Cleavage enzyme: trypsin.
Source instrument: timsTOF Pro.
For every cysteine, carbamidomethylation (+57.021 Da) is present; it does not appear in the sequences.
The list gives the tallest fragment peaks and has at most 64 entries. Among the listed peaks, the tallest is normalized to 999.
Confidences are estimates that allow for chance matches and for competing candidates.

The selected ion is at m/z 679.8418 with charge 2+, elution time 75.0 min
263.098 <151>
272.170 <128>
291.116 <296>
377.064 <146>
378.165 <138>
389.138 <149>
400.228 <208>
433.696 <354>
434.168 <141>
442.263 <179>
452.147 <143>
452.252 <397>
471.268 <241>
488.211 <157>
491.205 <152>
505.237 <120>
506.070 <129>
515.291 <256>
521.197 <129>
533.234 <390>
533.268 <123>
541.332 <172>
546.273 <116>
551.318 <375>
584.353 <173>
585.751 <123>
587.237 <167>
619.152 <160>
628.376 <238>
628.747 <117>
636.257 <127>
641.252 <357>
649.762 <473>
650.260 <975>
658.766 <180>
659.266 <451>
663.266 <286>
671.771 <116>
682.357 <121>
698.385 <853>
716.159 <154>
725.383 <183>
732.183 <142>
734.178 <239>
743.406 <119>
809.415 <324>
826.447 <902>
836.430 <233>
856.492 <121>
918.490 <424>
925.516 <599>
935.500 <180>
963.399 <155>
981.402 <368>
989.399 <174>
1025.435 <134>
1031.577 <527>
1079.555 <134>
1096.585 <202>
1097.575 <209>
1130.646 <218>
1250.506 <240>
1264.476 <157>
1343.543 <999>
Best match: DFGNVQFVSAFK, near certain, 99%
PTMs: none
Mass error: +1.8 ppm
Cleavages seen: 6 of 11
Neutral mass: 1357.669 Da
Peaks accounted for: 263.098 -> b2; 434.168 -> b4; 452.252 -> y4; 533.234 -> b5; 551.318 -> y5; 698.385 -> y6; 809.415 -> y7-NH3; 826.447 -> y7; 925.516 -> y8; 1079.555 -> y10-NH3; 1096.585 -> y10